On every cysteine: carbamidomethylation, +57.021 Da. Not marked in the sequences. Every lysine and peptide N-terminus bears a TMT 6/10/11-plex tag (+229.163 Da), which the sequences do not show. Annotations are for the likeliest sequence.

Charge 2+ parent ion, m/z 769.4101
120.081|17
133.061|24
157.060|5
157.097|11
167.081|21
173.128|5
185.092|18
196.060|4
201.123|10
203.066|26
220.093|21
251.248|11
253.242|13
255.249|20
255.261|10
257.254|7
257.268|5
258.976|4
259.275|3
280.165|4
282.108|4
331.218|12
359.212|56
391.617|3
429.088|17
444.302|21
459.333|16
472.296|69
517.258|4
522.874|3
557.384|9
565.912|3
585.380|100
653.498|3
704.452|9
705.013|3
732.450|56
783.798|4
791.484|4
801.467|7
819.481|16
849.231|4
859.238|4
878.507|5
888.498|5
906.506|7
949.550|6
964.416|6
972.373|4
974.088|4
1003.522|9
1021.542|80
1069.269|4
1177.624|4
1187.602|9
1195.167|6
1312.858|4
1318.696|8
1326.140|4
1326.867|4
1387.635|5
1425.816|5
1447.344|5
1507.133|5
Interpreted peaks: Imm-F 120.081 | y1 133.061 | PS-CO internal 157.097 | PS-H2O internal 167.081 | SI-CO internal 173.128 | PS internal 185.092 | SI internal 201.123 | y2-NH3 203.066 | y2 220.093 | a1 331.218 | b1 359.212 | a2 444.302 | b2 472.296 | y5 517.258 | a3 557.384 | b3 585.380 | a4 704.452 | b4 732.450 | a5 791.484 | b5-H2O 801.467 | b5 819.481 | b6-H2O 888.498 | b6 906.506 | b7-H2O 1003.522 | b7 1021.542
First choice: EILFSSDPSISN (prob. 90%)
Molecular formula: C65[13C]4H109N14[15N]O24
Calculated mass: 1536.7874 Da
Mass error: +11.8 ppm
Share of listed intensity explained: 72%
Bond coverage: 9 of 11
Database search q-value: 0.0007
Neutral mass: 1536.806 Da
Specificity: one end was not made by the enzyme

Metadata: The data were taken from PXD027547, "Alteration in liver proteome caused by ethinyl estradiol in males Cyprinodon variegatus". Sampled organism(s): Cyprinodon variegatus. Conditions of this sample: run type: fraction series; material: liver; sex: male; TMT mix: 5 ethinyl estradiol 100 ng/L pools and 5 solvent control (DMSO) pools; time: 7 days exposure. Protein cleavage by trypsin. Instrument for these spectra: LTQ Orbitrap Elite.